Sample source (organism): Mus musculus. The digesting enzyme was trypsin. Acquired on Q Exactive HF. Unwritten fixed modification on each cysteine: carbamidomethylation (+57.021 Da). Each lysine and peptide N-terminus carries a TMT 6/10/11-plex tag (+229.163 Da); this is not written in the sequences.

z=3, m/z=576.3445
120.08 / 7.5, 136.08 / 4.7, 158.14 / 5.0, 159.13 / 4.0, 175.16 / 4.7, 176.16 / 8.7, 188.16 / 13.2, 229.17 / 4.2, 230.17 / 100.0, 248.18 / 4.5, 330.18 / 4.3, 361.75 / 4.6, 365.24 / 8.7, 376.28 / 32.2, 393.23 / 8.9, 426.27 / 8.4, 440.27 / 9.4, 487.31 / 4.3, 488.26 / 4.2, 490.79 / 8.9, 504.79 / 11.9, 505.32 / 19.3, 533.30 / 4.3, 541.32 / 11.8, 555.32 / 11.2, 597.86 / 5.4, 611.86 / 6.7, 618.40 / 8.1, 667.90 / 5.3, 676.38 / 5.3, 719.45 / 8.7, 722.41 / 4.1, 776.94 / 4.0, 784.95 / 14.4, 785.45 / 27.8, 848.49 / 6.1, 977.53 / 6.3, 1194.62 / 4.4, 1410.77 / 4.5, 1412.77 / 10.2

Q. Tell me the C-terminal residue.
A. Lysine, symbol K.

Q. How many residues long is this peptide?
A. Residues: 8.

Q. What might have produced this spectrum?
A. YKEETIEK (0.99)

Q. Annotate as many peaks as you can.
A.
ion	m/z
whole tag	230.17
y1	376.28
y2	505.32
b4++	504.79
b5++	555.32
b3++	440.27
b1	393.23
y4	719.45
a1	365.24
y3	618.40
b6++	611.86
y6	977.53
y5	848.49
b7++	676.38
y7++	667.90
immonium Y	136.08
y2-H2O	487.31

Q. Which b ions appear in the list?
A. b1, b3, b4, b5, b6 and b7.

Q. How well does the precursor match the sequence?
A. Computed m/z 576.3447, giving -0.3 ppm error.

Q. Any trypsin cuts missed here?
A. The enzyme failed to cut after K2, giving a count of 1.